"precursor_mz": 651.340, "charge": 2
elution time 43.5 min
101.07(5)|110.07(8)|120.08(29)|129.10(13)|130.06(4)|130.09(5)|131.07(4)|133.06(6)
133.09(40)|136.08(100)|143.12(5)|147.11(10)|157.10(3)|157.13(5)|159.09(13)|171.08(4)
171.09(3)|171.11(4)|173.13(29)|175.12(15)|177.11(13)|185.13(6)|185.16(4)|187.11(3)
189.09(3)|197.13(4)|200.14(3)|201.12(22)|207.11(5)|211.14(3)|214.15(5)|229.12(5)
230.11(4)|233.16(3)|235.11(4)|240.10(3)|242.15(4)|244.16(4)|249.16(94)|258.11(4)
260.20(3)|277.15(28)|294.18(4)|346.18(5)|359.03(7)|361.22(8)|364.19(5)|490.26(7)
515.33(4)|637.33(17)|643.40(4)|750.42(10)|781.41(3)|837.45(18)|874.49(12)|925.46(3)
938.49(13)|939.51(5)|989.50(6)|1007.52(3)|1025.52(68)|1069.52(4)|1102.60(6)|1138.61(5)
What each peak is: 175.12 y1 +R, 361.22 y3 +SV, 490.26 y4 +E, 637.33 y5 +F, 750.42 y6 +L, 837.45 y7 +S, 938.49 y8 +T, 1025.52 y9 +S, 1138.61 y10 +L, 277.15 b2 +YL, 364.19 b3 +S, 1007.52 y9-18, 346.18 b3-18, 249.16 a2, 171.08 internal-ST-18, 173.13 internal-LS-28, 187.11 internal-SV, 189.09 internal-ST, 201.12 internal-LS, 120.08 immonium F, 136.08 immonium Y
Candidates:
  YLSTSLFESVR (confidence 99%)
Bonds covered: 9 of 10
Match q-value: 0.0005
Neutral mass: 1300.665 Da

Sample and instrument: Sample origin: Arabidopsis thaliana. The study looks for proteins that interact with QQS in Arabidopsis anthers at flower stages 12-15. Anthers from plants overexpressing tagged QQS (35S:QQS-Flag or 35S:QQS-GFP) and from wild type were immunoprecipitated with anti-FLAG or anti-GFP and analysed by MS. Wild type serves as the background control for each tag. Conditions of this sample: material: anthers; time: flower stage 12-15; genotype: wild type; extract: anti-FLAG immunoprecipitation. Protease: trypsin. Acquisition: HCD on LTQ.